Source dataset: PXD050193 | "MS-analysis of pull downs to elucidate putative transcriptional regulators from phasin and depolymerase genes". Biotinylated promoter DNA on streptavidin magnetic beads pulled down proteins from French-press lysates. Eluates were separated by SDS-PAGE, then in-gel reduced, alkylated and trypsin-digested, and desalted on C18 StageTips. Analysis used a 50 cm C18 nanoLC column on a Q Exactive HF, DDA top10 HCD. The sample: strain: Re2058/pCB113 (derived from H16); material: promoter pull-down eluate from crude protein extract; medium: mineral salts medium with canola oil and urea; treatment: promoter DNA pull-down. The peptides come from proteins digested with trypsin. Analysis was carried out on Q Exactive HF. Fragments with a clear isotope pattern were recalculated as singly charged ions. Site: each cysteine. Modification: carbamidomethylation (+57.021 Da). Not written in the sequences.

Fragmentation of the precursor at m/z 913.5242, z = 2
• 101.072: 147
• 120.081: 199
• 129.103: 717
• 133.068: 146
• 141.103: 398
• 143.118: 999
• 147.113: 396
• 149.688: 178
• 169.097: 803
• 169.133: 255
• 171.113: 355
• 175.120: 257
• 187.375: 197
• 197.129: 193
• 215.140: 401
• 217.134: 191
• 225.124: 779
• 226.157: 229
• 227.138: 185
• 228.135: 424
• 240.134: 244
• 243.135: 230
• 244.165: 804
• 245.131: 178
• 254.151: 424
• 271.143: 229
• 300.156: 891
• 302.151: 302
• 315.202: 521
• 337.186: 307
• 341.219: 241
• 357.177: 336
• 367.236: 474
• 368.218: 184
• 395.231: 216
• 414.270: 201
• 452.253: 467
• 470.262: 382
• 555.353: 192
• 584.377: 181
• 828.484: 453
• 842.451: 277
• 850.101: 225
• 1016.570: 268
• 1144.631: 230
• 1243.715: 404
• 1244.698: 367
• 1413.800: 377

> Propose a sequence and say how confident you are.
ELGIGIVQTSPFGLVAPK (confidence 99%)

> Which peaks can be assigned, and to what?
143.118 = int LG-CO | 300.156 = b3 | 244.165 = y2 | 169.097 = int AP | 225.124 = b2-H2O | 129.103 = y1-H2O | 315.202 = y3 | 452.253 = b5-H2O | 828.484 = y8 | 228.135 = int VQ | 1243.715 = y12 | 215.140 = a2 | 141.103 = int AP-CO | 147.113 = y1 | 470.262 = b5 | 1413.800 = y14 | 171.113 = int LG | 302.151 = int PFG | 1016.570 = y10 | 341.219 = int IVQ | 1144.631 = y11 | 243.135 = b2 | 226.157 = y2-H2O | 395.231 = b4-H2O | 414.270 = y4 | 120.081 = immonium F | 227.138 = y2-NH3 | 584.377 = y6 | 101.072 = immonium Q